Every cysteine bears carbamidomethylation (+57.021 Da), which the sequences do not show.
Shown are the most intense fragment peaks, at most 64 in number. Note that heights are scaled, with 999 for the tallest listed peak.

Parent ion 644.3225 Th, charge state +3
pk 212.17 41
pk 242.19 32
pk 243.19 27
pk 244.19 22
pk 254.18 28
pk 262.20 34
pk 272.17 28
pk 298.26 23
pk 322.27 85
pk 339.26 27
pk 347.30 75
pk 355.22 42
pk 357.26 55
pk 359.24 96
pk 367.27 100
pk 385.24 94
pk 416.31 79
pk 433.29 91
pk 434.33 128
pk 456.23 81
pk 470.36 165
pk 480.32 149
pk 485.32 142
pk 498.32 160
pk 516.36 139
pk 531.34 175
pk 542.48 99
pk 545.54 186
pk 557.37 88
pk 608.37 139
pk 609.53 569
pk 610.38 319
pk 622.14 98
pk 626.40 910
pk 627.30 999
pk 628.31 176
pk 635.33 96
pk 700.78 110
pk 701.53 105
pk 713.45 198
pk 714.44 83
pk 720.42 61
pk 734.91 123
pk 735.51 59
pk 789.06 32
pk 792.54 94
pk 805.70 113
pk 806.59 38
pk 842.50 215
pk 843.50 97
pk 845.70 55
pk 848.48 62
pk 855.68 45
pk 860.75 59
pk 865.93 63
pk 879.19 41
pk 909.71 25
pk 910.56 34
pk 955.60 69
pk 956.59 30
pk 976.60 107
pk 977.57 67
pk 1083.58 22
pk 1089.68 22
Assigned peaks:
  242.19 b2
  322.27 y2
  355.22 b3
  357.26 y5^2
  485.32 y3
  542.48 y8^2
  545.54 b9^2
  557.37 b5
  609.53 b10^2
  713.45 y5
  714.44 y5 13C
  720.42 b6
  789.06 y12^2
  805.70 b13^2
  842.50 y6
  843.50 y6 13C
  845.70 y13^2
  848.48 b7
  879.19 b14^2
  909.71 y14^2
  955.60 y7
  956.59 y7 13C
  976.60 b8
  977.57 b8 13C
  1083.58 y8
  1089.68 b9
Possible sequences:
  LQISDYQQLES[Formyl]IYFR	30%
Neutral mass: 1929.946 Da

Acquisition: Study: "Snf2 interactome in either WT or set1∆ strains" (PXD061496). Taxon: Saccharomyces cerevisiae. Proteolysis was carried out with trypsin. For these measurements the instrument was Orbitrap Fusion. The fragment scans are low resolution (about ±0.5 m/z).